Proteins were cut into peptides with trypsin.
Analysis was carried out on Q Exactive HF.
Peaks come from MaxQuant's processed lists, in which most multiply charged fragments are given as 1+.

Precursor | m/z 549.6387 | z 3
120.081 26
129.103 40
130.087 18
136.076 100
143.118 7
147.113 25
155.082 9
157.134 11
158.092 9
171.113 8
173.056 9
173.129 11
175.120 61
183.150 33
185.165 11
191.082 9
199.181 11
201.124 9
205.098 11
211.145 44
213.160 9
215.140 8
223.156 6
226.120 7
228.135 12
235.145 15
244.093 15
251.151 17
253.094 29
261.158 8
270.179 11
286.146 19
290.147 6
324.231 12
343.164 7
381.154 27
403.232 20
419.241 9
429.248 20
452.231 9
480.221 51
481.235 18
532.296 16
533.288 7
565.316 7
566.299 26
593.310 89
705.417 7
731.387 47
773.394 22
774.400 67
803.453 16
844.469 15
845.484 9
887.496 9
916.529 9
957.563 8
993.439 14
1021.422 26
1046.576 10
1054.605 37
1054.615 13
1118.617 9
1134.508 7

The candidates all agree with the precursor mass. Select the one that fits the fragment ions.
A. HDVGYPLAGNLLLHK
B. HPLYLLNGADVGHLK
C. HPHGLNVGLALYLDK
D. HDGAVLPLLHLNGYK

D
The number of matched b and y ions is 3 for A, 1 for B, 1 for C and 13 for D.

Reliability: confident, 99%
Fragment annotation:
y1-H2O 129.103
y1-NH3 130.087
Imm-Y 136.076
y1 147.113
b4 2+ 191.082
GAV internal 228.135
DGA internal 244.093
b2 253.094
LPL internal 324.231
DGAV internal 343.164
b4 381.154
b5 480.221
y4 481.235
a6 565.316
b6 593.310
y6 731.387
b8 803.453
y7 844.469
b9 916.529
y8 957.563
y9 1054.605